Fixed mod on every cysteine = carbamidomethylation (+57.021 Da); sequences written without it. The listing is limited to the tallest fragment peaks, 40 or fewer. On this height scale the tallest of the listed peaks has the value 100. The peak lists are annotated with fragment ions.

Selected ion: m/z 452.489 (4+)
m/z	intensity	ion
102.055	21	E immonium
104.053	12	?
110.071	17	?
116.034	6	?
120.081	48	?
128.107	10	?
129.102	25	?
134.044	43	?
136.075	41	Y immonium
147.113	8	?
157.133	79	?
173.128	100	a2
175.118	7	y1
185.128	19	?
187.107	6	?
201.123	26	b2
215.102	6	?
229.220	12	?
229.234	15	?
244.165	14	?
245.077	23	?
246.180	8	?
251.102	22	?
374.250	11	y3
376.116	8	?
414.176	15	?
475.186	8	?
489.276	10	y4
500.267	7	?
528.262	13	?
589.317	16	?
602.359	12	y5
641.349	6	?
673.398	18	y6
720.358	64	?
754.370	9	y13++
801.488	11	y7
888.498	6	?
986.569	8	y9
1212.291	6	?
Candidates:
  SLVDYENANKALDKAR (confidence 0.99)
Mods: none; Explained intensity: 34%; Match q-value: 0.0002; Protein match: Sorting nexin-6 (SNX6, Q9UNH7); Protein's organism: Homo sapiens; Precursor neutral mass: 1805.927 Da

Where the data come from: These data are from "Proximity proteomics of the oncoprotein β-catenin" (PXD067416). Sampled organism(s): Homo sapiens. Experimental condition: strain: HEK293T; material: cells, streptavidin pull-down of biotinylated proteins; treatment: biotin; dose: 500 µM biotin; time: 3 h biotin labelling; medium: DMEM with 10% fetal bovine serum. Digested with trypsin. MS2 spectra: HCD, acquired on LTQ Orbitrap Velos.